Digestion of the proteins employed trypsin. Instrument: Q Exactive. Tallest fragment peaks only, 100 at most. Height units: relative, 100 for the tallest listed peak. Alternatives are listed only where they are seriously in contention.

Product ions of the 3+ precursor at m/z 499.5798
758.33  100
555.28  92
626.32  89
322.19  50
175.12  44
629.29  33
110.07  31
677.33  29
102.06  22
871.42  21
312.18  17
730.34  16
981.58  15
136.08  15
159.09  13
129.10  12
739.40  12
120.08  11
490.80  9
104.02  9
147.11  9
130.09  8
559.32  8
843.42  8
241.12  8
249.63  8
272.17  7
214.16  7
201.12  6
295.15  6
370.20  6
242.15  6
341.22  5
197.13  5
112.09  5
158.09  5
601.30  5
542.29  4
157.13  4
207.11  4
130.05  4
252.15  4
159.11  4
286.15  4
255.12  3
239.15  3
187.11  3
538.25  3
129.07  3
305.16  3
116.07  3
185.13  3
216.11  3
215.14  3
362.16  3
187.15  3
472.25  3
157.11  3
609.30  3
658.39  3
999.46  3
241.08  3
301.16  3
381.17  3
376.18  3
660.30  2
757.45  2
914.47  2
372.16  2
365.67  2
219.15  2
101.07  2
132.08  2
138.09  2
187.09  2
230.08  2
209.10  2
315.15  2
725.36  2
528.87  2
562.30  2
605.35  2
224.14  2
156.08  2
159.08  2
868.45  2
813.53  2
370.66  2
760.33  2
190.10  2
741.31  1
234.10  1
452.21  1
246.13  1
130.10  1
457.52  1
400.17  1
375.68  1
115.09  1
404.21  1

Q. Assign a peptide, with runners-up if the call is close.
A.
1. VRDEEELAGWHR	99%

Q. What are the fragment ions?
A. 175.12 -> y1; 312.18 -> y2; 249.63 -> y3++; 555.28 -> y4; 626.32 -> y5; 739.40 -> y6; 370.20 -> y6++; 868.45 -> y7; 629.29 -> b5; 315.15 -> b5++; 758.33 -> b6; 871.42 -> b7; 157.11 -> y1-H2O; 158.09 -> y1-NH3; 295.15 -> y2-NH3; 241.12 -> y3-NH3++; 538.25 -> y4-NH3; 609.30 -> y5-NH3; 239.15 -> b2-NH3; 741.31 -> b6-NH3; 370.66 -> b6-H2O++; 601.30 -> a5; 730.34 -> a6; 843.42 -> a7; 101.07 -> internal-AG-CO; 129.07 -> internal-AG; 157.13 -> internal-LA-CO; 185.13 -> internal-LA; 242.15 -> internal-LAG; 381.17 -> internal-GWH; 452.21 -> internal-AGWH; 102.06 -> Imm-E; 110.07 -> Imm-H; 112.09 -> Imm-R-NH3; 159.09 -> Imm-W